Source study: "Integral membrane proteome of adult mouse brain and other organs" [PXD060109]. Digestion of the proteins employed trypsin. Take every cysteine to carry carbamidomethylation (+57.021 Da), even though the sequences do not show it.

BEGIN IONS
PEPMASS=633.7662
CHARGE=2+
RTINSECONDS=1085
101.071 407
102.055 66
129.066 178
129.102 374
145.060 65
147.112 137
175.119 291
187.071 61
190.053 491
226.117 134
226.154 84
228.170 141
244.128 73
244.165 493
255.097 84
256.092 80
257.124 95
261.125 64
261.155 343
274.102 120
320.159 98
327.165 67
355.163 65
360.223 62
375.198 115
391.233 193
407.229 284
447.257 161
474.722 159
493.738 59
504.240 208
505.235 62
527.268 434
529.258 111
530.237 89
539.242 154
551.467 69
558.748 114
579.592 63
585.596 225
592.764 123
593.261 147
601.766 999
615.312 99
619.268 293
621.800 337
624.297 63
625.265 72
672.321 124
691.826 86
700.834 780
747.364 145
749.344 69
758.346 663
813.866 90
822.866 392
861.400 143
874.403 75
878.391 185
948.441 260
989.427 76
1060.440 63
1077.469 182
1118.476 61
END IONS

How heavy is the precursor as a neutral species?
Neutral mass = 2 × (m/z − 1.00728) = 1265.518 Da.

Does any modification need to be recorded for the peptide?
Yes, as follows: acetylation on the N-terminus and oxidation on M1.

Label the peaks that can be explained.
y1 +R 175.119, y3 +AE 375.198, y4 +E 504.240, y5 +D 619.268, y6 +K 747.364, y7 +N 861.400, y8 +S 948.441, y8 2+ 474.722, y9 +E 1077.469, y9 2+ 539.242, b1 +(+42.01)-M(+15.99) 190.053, y9-H2O 2+ 530.237, b2-CH4SO 255.097, parent-CH4SO 2+ 601.766, immonium E 102.055

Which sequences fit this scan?
(+42.01)-M(+15.99)ESNKDEAER
P(correct): 99%

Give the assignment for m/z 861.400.
Peak m/z 861.400 -> y7: the last 7 residues (NKDEAER), charge 1+.

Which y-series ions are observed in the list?
y1, y3, y4, y5, y6, y7, y8 and y9.

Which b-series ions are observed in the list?
b1.

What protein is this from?
DnaJ homolog subfamily B member 12 (Dnajb12, Q9QYI4), residues 1 to 10.